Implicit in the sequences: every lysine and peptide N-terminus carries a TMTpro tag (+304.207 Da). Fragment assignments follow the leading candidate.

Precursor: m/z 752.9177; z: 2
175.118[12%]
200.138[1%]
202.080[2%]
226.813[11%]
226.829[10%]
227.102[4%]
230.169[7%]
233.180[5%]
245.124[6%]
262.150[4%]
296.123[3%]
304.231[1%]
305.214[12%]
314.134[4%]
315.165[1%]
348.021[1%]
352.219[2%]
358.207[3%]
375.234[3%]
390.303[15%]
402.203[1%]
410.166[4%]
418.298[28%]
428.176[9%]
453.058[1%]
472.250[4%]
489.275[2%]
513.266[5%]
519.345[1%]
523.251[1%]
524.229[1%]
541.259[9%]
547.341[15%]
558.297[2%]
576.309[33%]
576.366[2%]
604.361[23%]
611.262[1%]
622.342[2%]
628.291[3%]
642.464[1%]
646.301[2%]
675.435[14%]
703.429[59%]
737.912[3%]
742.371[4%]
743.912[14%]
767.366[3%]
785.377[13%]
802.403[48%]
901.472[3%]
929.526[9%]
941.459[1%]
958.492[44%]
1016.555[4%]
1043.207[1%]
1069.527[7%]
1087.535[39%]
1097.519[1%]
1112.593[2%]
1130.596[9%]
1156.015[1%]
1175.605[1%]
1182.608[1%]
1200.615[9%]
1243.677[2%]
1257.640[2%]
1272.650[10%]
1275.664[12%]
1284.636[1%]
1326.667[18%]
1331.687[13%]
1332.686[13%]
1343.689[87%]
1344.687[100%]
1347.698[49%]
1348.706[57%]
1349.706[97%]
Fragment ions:
175.12	y1 +R
262.15	y2 +S
375.23	y3 +I
489.28	y4 +N
576.31	y5 +S
802.40	y7 +PE
901.47	y8 +V
958.49	y9 +G
1087.54	y10 +E
418.30	b1 +I
547.34	b2 +E
604.36	b3 +G
703.43	b4 +V
929.53	b6 +PE
1016.56	b7 +S
1130.60	b8 +N
1243.68	b9 +I
245.12	y2-17
358.21	y3-17
472.25	y4-17
558.30	y5-18
785.38	y7-17
941.46	y9-17
1069.53	y10-18
1112.59	b8-18
390.30	a1
519.35	a2
576.37	a3
675.44	a4
743.91	precursor-18^2
202.08	SN internal
227.10	PE internal
296.12	PES-18 internal
314.13	PES internal
315.17	SNI internal
428.18	PESN internal
541.26	PESNI internal
628.29	PESNIS internal
305.21	tag ion
Candidate sequences: {"IEGVPESNISR": "firm, 99%"}
Molecular formula: C58[13C]7H110N16[15N]2O22
Calculated mass: 1503.8218 Da
Error: -0.6 ppm
Bond coverage: 9 of 10
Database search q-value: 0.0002
Neutral mass: 1503.821 Da
Residues whose order the peaks leave open: P5-E6

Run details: The peptides result from digestion with trypsin. MS instrument: Orbitrap Fusion Lumos.